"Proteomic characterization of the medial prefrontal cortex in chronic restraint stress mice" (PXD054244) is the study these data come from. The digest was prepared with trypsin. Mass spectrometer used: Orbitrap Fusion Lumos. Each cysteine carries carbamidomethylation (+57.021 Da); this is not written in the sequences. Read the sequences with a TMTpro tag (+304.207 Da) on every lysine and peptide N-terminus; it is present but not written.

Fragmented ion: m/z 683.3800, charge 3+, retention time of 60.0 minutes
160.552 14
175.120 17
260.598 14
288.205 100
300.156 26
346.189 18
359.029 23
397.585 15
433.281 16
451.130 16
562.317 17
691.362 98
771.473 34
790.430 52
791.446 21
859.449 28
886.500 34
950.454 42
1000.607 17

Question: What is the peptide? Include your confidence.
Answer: QEEVCVIDALLADIR - 0.90

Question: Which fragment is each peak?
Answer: 288.205 y2, 691.362 b3, 790.430 b4, 950.454 b5, 771.473 y7, 886.500 y8, 300.156 int(IDA), 562.317 b2, 175.120 y1, 433.281 b1